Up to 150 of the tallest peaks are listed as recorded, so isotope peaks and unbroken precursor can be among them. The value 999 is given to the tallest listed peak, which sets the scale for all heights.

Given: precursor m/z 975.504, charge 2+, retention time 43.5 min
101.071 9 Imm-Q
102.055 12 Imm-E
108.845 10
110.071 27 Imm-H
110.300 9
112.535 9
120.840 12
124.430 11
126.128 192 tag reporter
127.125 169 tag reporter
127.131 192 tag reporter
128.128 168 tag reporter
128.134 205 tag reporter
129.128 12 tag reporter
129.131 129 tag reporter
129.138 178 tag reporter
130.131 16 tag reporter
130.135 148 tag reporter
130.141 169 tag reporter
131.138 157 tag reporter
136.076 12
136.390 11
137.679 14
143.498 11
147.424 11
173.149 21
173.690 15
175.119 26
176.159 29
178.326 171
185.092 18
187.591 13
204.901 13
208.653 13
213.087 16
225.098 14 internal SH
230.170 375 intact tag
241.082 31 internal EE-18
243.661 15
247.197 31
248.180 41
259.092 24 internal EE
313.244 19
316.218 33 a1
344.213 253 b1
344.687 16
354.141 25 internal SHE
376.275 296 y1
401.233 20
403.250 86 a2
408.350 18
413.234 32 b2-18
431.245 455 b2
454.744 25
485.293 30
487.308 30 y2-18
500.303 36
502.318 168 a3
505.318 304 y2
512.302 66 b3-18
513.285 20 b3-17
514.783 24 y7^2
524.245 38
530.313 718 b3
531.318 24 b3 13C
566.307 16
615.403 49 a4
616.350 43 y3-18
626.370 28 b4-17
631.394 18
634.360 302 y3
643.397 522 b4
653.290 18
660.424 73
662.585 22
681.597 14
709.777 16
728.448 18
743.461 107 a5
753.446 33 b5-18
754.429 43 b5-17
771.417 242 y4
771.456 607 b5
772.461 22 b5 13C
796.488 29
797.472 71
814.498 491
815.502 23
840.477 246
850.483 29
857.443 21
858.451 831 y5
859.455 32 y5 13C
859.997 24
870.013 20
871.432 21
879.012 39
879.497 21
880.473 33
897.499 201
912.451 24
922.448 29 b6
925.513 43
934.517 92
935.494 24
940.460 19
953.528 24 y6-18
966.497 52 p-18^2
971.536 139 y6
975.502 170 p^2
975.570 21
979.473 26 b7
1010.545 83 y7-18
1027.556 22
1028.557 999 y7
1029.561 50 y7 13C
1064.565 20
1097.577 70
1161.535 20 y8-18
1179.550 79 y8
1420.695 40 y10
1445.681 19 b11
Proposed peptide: [+229.1629]-NSVLQC[+47.9847]GISHEEK[+229.1629]
ID confidence: 0.90
PTMs: a TMT 6/10/11-plex tag on the N-terminus, trioxidation on C6 and a TMT 6/10/11-plex tag on K13
Theoretical neutral mass: 1948.9930 Da
Share of listed intensity explained: 79%
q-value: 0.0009
Protein: AMP deaminase 1 (Ampd1, Q3V1D3)
Neutral mass: 1948.993 Da

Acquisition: The sample was prepared from Mus musculus. Experimental condition: strain: C57BL/6J; material: quadriceps muscle; extract: TiO2 phosphopeptide enrichment (acetyl-lysine flow-through); sex: male; mixed groups: young, aged, aged + Corylin, pooled reference. The proteins had been digested by trypsin. Instrument used: Orbitrap Fusion Lumos.